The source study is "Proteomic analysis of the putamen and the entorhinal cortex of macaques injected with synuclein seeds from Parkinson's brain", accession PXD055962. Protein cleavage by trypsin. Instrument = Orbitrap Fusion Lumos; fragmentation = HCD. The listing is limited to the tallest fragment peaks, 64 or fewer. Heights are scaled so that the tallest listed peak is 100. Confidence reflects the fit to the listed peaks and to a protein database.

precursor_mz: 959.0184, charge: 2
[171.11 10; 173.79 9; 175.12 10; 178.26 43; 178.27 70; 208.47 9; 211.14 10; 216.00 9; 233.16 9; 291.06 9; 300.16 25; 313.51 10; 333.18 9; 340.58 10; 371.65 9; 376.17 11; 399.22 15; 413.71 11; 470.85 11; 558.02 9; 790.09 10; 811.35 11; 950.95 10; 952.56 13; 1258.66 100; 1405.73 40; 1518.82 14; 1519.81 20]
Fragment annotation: y1 +R (175.12); y12 (1258.66); y13 +F (1405.73); y14 +I (1518.82); b2 +VA (171.11); b3 +E (300.16); b4 +V (399.22); y14 isotope (1519.81)
ID: VAEVIFPTADSTAVELVR
Confidence: highly likely, 90%
Competing matches: none found
Modified residues: none; Calculated mass: 1916.0255 Da; Mass error: -1.7 ppm; Bond coverage: 6 of 17; Neutral mass: 1916.022 Da; Order taken from the database: V1-A2, P7-V17